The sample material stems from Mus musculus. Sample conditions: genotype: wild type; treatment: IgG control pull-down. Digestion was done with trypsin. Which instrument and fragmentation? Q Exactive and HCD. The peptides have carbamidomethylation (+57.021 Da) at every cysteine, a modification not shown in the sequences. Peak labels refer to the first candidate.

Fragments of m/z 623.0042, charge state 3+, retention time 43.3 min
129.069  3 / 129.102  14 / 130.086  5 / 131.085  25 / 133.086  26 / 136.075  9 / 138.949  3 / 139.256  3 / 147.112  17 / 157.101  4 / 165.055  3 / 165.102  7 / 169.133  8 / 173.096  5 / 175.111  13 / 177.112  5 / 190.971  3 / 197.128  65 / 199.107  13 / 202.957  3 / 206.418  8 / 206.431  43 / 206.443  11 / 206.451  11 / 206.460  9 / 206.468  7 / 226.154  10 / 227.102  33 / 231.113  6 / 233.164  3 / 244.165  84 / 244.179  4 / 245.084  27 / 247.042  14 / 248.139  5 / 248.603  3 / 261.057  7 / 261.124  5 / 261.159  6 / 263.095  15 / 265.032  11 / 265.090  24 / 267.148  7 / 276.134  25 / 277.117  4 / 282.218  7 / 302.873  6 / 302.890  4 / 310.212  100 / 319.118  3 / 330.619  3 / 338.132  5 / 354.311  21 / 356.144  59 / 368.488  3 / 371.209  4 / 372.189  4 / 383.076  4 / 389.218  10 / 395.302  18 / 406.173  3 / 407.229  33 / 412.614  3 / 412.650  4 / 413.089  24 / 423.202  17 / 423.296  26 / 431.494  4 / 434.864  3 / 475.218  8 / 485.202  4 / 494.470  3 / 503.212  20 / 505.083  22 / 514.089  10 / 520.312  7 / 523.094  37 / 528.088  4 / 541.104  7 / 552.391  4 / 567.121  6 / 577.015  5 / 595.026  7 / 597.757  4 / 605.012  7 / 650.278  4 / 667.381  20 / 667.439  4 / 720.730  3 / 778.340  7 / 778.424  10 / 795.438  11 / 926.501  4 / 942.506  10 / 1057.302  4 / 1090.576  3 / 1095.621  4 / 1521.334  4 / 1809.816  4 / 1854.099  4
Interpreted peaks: 147.112 (y1 +K) | 244.165 (y2 +P) | 407.229 (y3 +Y) | 520.312 (y4 +L) | 667.381 (y5 +F) | 795.438 (y6 +Q) | 942.506 (y7 +F) | 197.128 (b2 +(+26)-LG) | 310.212 (b3 +L) | 423.296 (b4 +I) | 129.102 (y1-H2O) | 130.086 (y1-NH3) | 226.154 (y2-H2O) | 389.218 (y3-H2O) | 169.133 (a2) | 282.218 (a3) | 395.302 (a4) | 338.132 (internal-PEE-H2O) | 356.144 (internal-PEE) | 423.202 (internal-FFQ) | 503.212 (internal-PEEF) | 650.278 (internal-PEEFF) | 778.340 (internal-PEEFFQ) | 136.075 (Y immonium)
Hits:
- (+26)-LGLIPEEFFQFLYPK	90%
Modified residues: an acetaldehyde adduct on the N-terminus
Precursor mass error: -3.2 ppm
Backbone bonds with an ion: 10 of 14
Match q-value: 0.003
Protein: ATP synthase peripheral stalk subunit b, mitochondrial (Atp5pb, Q9CQQ7)
Species: Mus musculus
Precursor neutral mass: 1865.991 Da
Order taken from the database: L1-G2, P5-F8